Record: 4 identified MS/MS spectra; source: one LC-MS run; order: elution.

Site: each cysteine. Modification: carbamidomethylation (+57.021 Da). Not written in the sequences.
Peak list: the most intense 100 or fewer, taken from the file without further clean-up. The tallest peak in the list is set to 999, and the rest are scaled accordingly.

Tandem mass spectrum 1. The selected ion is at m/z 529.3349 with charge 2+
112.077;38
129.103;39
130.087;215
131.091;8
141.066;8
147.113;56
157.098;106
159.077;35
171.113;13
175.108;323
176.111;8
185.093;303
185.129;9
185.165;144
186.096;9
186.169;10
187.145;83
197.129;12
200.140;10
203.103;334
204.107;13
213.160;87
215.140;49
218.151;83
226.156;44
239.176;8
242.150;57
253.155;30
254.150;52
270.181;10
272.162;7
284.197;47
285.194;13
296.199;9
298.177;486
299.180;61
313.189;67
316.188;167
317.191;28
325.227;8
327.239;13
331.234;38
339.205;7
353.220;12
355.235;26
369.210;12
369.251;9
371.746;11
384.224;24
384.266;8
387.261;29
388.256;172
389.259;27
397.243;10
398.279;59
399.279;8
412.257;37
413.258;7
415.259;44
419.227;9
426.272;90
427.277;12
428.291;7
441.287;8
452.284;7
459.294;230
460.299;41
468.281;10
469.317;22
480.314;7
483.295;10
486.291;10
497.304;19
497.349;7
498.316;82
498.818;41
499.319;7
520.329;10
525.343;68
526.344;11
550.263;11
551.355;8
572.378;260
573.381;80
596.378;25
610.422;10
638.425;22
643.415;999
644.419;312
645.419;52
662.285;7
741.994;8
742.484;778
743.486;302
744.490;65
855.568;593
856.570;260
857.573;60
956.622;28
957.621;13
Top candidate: TTLVALAGLAK
Confidence: 0.99
Formula: C48H88N12O14
Calculated monoisotopic mass: 1056.6543 Da
Taxon: Homo sapiens
Precursor neutral mass: 1056.655 Da
Fragment ions:
| m/z | ion |
|---|---|
| 643.42 | y7 |
| 742.48 | y8 |
| 855.57 | y9 |
| 298.18 | b3-H2O |
| 203.10 | b2 |
| 175.11 | a2 |
| 644.42 | y7 isotope |
| 185.09 | b2-H2O |
| 743.49 | y8 isotope |
| 856.57 | y9 isotope |
| 572.38 | y6 |
| 459.29 | y5 |
| 130.09 | y1-NH3 |
| 388.26 | y4 |
| 316.19 | b3 |
| 185.17 | int LV-CO |
| 213.16 | int LV |
| 187.15 | int TL-CO |
| 218.15 | y2 |
| 573.38 | y6 isotope |
| 313.19 | int ALAG |
| 744.49 | y8 2nd isotope |
| 299.18 | b3-H2O isotope |
| 857.57 | y9 2nd isotope |
| 242.15 | int LAG |
| 147.11 | y1 |
| 645.42 | y7 2nd isotope |
| 215.14 | int TL |
| 284.20 | int LVA |
| 415.26 | b4 |
| 460.30 | y5 isotope |
| 129.10 | y1-H2O |
| 331.23 | y3 |
| 387.26 | a4 |
| 956.62 | y10 |
| 317.19 | b3 isotope |
| 389.26 | y4 isotope |
| 355.24 | int VALA |
| 171.11 | int VA |
| 957.62 | y10 isotope |
| 204.11 | b2 isotope |
| 197.13 | int TL-H2O |
| 371.75 | y8++ |
| 486.29 | b5 |
| 200.14 | y2-H2O |
| 186.17 | int LV-CO isotope |
| 520.33 | p-H2O++ |
| 468.28 | b5-H2O |
| 397.24 | b4-H2O |
| 186.10 | b2-H2O isotope |
| 185.13 | int AL |
| 131.09 | y1-NH3 isotope |
| 176.11 | a2 isotope |
| 428.29 | y9++ |

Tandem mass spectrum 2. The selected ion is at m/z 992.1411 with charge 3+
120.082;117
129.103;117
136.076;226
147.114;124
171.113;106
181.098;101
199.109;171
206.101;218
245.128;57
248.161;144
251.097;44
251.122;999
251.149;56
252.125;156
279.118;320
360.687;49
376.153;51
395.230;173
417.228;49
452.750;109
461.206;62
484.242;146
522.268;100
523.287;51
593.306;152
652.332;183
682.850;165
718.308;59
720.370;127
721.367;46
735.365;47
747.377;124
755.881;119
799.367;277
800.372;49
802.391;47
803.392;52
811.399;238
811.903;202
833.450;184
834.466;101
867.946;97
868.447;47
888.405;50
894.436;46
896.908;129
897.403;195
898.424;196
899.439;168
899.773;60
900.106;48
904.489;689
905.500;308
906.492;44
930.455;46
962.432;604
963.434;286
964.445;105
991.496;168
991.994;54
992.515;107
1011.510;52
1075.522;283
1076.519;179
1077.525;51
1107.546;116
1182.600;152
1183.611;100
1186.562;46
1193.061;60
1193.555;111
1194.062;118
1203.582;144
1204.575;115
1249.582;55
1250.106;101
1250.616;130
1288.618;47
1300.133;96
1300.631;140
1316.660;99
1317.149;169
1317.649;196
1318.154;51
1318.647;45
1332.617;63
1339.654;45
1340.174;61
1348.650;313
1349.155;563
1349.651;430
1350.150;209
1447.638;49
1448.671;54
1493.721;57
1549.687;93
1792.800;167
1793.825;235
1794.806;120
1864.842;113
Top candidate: MFPTIGDVHLAPFTDEQLYM(+15.99)EQFTK
Confidence: 0.99
Formula: C136H200N30O41S2
Calculated monoisotopic mass: 2973.3929 Da
Taxon: Homo sapiens
Precursor neutral mass: 2973.401 Da
Fragment ions:
| m/z | ion |
|---|---|
| 251.12 | a2 |
| 962.43 | y7 |
| 1349.16 | y23++ isotope |
| 1349.65 | y23++ 2nd isotope |
| 279.12 | b2 |
| 1348.65 | y23++ |
| 963.43 | y7 isotope |
| 1075.52 | y8 |
| 799.37 | y6 |
| 136.08 | imm(Y) |
| 1350.15 | y23++ 3rd isotope |
| 897.40 | y14++ isotope |
| 652.33 | y5 |
| 1076.52 | y8 isotope |
| 395.23 | y3 |
| 199.11 | int PT |
| 899.44 | y23+++ |
| 1792.80 | y14 |
| 252.13 | a2 isotope |
| 1182.60 | b11 |
| 484.24 | int PTIGD |
| 248.16 | y2 |
| 1203.58 | y9 |
| 1300.63 | y22++ isotope |
| 896.91 | y14++ |
| 147.11 | y1 |
| 1194.06 | y20++ 2nd isotope |
| 129.10 | y1-H2O |
| 120.08 | imm(F) |
| 1193.56 | y20++ isotope |
| 171.11 | int IG |
| 964.45 | y7 2nd isotope |
| 181.10 | int PT-H2O |
| 1183.61 | b11 isotope |
| 1316.66 | y23-CH4SO++ |
| 1300.13 | y22++ |
| 1332.62 | y10 |
| 461.21 | int PFTD |
| 899.77 | y23+++ isotope |
| 1193.06 | y20++ |
| 718.31 | int PFTDEQ |
| 245.13 | int FP |
| 251.15 | int HL |
| 523.29 | y4 |
| 1077.53 | y8 2nd isotope |
| 888.41 | y14-NH3++ |
| 800.37 | y6 isotope |
| 1447.64 | y11 |
| 900.11 | y23+++ 2nd isotope |
| 735.37 | y6-CH4SO |
| 1186.56 | y9-NH3 |
| 1339.65 | y23-H2O++ |

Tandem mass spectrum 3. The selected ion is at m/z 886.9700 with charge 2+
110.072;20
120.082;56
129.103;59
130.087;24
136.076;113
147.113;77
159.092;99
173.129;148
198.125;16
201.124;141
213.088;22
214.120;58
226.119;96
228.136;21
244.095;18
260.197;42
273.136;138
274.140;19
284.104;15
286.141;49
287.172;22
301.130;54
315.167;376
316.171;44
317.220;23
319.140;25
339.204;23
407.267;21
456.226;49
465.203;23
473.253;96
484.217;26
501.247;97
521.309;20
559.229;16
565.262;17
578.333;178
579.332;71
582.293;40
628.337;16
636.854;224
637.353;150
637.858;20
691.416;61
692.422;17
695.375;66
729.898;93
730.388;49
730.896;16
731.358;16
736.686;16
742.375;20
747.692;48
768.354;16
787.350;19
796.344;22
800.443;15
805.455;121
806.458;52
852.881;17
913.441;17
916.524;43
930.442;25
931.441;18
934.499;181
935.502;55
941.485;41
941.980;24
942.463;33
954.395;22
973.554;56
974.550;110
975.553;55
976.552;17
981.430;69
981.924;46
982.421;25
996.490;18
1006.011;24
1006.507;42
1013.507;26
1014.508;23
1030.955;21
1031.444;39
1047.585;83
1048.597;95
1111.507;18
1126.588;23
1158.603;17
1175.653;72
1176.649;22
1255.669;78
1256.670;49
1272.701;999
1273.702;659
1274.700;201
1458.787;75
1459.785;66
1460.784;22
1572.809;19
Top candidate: SLNWPQLENIGNFIK
Confidence: 0.99
Formula: C82H125N21O23
Calculated monoisotopic mass: 1771.9257 Da
Taxon: Homo sapiens
Precursor neutral mass: 1771.925 Da
Fragment ions:
| m/z | ion |
|---|---|
| 1272.70 | y11 |
| 1273.70 | y11 isotope |
| 315.17 | b3 |
| 636.85 | y11++ |
| 1274.70 | y11 2nd isotope |
| 934.50 | y8 |
| 578.33 | y5 |
| 637.35 | y11++ isotope |
| 173.13 | a2 |
| 201.12 | b2 |
| 273.14 | int NW-CO |
| 805.46 | y7 |
| 159.09 | imm(W) |
| 501.25 | b4 |
| 473.25 | a4 |
| 226.12 | int PQ |
| 1048.60 | y9 isotope |
| 729.90 | y12++ |
| 1047.59 | y9 |
| 1255.67 | y11-NH3 |
| 147.11 | y1 |
| 1458.79 | y12 |
| 1175.65 | y10 |
| 579.33 | y5 isotope |
| 695.38 | int PQLENI |
| 1459.79 | y12 isotope |
| 691.42 | y6 |
| 129.10 | y1-H2O |
| 120.08 | imm(F) |
| 935.50 | y8 isotope |
| 301.13 | int NW |
| 806.46 | y7 isotope |
| 1256.67 | y11-NH3 isotope |
| 316.17 | b3 isotope |
| 260.20 | y2 |
| 582.29 | int PQLEN |
| 484.22 | b4-NH3 |
| 319.14 | int GNF |
| 130.09 | y1-NH3 |
| 339.20 | int PQL |
| 1176.65 | y10 isotope |
| 1460.78 | y12 2nd isotope |
| 287.17 | a3 |
| 228.14 | int LN |
| 407.27 | y3 |
| 521.31 | y4 |
| 637.86 | y11++ 2nd isotope |
| 1572.81 | y13 |
| 274.14 | int NW-CO isotope |
| 244.10 | int EN |
| 692.42 | y6 isotope |
| 198.13 | int PQ-CO |
| 628.34 | y11-NH3++ |

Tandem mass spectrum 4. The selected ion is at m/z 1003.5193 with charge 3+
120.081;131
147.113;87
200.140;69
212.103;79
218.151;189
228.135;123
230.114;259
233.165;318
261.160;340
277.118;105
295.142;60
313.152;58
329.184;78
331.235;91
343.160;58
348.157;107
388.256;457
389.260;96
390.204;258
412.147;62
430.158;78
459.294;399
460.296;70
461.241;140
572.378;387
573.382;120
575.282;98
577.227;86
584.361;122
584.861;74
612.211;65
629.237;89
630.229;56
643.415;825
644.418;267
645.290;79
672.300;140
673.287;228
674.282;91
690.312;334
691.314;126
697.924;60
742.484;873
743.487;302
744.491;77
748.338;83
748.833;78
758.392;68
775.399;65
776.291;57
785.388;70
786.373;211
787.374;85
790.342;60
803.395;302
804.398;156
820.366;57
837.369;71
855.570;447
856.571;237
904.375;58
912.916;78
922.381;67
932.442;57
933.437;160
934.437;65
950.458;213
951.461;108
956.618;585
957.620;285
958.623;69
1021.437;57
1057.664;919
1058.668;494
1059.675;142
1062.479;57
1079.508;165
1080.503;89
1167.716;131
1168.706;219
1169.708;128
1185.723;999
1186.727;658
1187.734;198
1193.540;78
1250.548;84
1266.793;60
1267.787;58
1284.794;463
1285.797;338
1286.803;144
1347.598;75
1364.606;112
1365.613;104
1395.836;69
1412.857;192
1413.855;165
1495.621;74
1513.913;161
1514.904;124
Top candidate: IFEANDLFENGNMTQVQTTLVALAGLAK
Confidence: 0.99
Formula: C133H214N34O43S
Calculated monoisotopic mass: 3007.5325 Da
Taxon: Homo sapiens
Precursor neutral mass: 3007.536 Da
Fragment ions:
| m/z | ion |
|---|---|
| 1185.72 | y12 |
| 1057.66 | y11 |
| 742.48 | y8 |
| 643.42 | y7 |
| 1186.73 | y12 isotope |
| 956.62 | y10 |
| 1058.67 | y11 isotope |
| 1284.79 | y13 |
| 388.26 | y4 |
| 855.57 | y9 |
| 459.29 | y5 |
| 572.38 | y6 |
| 261.16 | b2 |
| 1285.80 | y13 isotope |
| 690.31 | b6 |
| 233.17 | a2 |
| 803.40 | b7 |
| 743.49 | y8 isotope |
| 957.62 | y10 isotope |
| 644.42 | y7 isotope |
| 230.11 | int TQ |
| 390.20 | b3 |
| 856.57 | y9 isotope |
| 673.29 | b6-NH3 |
| 1168.71 | y12-NH3 |
| 950.46 | b8 |
| 786.37 | b7-NH3 |
| 1187.73 | y12 2nd isotope |
| 1412.86 | y14 |
| 218.15 | y2 |
| 1079.51 | b9 |
| 1413.86 | y14 isotope |
| 933.44 | b8-NH3 |
| 804.40 | b7 isotope |
| 1286.80 | y13 2nd isotope |
| 1059.68 | y11 2nd isotope |
| 672.30 | b6-H2O |
| 461.24 | b4 |
| 120.08 | imm(F) |
| 1167.72 | y12-H2O |
| 1169.71 | y12-NH3 isotope |
| 691.31 | b6 isotope |
| 228.14 | int QV |
| 584.36 | y12-H2O++ |
| 573.38 | y6 isotope |
| 1364.61 | b12 |
| 951.46 | b8 isotope |
| 348.16 | int FEA |
| 277.12 | int FE |
| 1365.61 | b12 isotope |
| 575.28 | b5 |
| 389.26 | y4 isotope |
| 331.24 | y3 |
| 1080.50 | b9 isotope |
| 147.11 | y1 |
| 787.37 | b7-NH3 isotope |
| 212.10 | int TQ-H2O |
| 329.18 | int TQV |
| 1193.54 | b10 |
| 430.16 | int EAND |
| 744.49 | y8 2nd isotope |
| 1347.60 | b12-NH3 |
| 584.86 | y12-H2O++ isotope |
| 785.39 | b7-H2O |
| 460.30 | y5 isotope |
| 1395.84 | y14-NH3 |
| 200.14 | y2-H2O |
| 958.62 | y10 2nd isotope |
| 775.40 | a7 |
| 934.44 | b8-NH3 isotope |
| 1266.79 | y13-H2O |
| 697.92 | y14-H2O++ |
| 343.16 | int NDL |
| 1267.79 | y13-H2O isotope |
| 1062.48 | b9-NH3 |

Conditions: Sample: Homo sapiens. Fragmentation was carried out by HCD.